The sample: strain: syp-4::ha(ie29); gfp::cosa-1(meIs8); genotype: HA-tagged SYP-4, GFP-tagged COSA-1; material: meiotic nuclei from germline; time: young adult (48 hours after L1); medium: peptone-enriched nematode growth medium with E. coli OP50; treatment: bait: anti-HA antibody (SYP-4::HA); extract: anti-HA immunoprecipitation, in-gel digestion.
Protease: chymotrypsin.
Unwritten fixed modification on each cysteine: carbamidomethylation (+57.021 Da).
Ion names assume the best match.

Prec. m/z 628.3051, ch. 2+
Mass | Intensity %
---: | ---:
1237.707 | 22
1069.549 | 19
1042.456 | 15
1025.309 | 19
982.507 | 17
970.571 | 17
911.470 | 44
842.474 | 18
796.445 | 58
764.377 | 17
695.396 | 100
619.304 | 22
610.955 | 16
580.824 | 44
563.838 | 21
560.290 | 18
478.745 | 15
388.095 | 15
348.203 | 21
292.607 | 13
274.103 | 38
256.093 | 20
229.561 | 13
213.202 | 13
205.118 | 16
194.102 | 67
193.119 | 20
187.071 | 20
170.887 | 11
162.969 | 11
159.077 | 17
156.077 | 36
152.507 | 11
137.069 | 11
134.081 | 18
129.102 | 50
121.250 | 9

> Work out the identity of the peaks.
156.077 = y1, 695.396 = y6, 348.203 = y6^2+, 796.445 = y7, 911.470 = y8, 982.507 = y9, 1069.549 = y10, 187.071 = b2, 274.103 = b3, 256.093 = b3-18, 159.077 = a2, 619.304 = precursor-18^2+

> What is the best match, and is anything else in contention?
DASADTPASRKH (0.99)

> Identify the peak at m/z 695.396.
At m/z 695.396 the ion is y6, which denotes the last 6 residues (PASRKH), charge 1+.

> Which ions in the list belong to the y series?
y1, y6, y7, y8, y9 and y10.

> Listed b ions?
b2 and b3.